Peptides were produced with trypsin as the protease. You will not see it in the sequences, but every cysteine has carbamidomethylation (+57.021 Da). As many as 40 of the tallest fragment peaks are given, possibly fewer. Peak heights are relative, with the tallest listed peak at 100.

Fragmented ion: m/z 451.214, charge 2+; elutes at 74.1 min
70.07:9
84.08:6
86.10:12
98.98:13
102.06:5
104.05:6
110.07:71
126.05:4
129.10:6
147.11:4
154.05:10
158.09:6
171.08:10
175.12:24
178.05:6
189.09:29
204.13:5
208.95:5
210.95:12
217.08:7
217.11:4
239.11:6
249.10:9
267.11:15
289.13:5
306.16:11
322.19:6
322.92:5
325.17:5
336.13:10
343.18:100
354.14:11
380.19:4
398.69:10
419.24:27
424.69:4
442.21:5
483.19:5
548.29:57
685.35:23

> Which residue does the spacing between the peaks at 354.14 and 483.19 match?
Difference 129.05, in line with glutamate (E) (residue mass 129.04).

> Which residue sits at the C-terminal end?
Arginine, written R.

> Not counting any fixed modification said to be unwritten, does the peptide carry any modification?
Negative.

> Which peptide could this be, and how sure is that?
SEHEIMR
Estimated confidence: 0.99

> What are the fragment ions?
175.12 -> y1 | 306.16 -> y2 | 419.24 -> y3 | 548.29 -> y4 | 685.35 -> y5 | 343.18 -> y5 2+ | 217.08 -> b2 | 354.14 -> b3 | 483.19 -> b4 | 158.09 -> y1-NH3 | 289.13 -> y2-NH3 | 398.69 -> y6-H2O 2+ | 336.13 -> b3-H2O | 189.09 -> a2 | 442.21 -> precursor-H2O 2+ | 239.11 -> int. EH-CO | 249.10 -> int. EH-H2O | 267.11 -> int. EH | 380.19 -> int. HEI | 86.10 -> imm L/I | 102.06 -> imm E | 104.05 -> imm M | 110.07 -> imm H

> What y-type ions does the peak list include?
y1, y2, y3, y4 and y5.

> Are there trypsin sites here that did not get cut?
No missed sites.

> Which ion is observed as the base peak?
mz=343.18; ion=y5 2+; description=the last 5 residues (HEIMR), charge 2+

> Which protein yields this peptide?
NADP-specific glutamate dehydrogenase (gdhA, P55990, Helicobacter pylori), residues 135 to 141.